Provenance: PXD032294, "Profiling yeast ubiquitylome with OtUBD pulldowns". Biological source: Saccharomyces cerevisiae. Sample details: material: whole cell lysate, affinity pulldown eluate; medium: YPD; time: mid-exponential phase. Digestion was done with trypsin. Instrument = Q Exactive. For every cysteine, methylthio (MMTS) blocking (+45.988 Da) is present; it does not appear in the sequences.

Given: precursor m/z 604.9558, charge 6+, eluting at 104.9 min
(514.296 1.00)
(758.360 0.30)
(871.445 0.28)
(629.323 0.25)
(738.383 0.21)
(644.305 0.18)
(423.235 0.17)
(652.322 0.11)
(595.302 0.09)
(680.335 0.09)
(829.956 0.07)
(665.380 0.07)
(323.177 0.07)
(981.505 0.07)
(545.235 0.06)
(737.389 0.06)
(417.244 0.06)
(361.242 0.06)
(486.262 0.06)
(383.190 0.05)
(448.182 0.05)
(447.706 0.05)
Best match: SLHKEHLTEGGNM[Oxidation]AFHNHLNDFAHIEDPLER
Confidence in the match: 0.90
Modifications: oxidation on M13
Formula: C157H234N48O50S
Mass error: -1.5 ppm
Backbone bonds with an ion: 8 of 30
Protein match: Inorganic phosphate transporter PHO84 (PHO84, P25297)
Position in protein: 15-45
Taxon: Saccharomyces cerevisiae
Order not fixed by the main ion series: S1-L7, T8-G11, M13-H24, L29-R31
Explained peaks: 417.244 (y3) | 423.235 (b7(2+)) | 448.182 (int(NDFA)) | 514.296 (y4) | 595.302 (b11(2+)) | 629.323 (y5) | 652.322 (b12(2+)) | 758.360 (y6) | 871.445 (y7)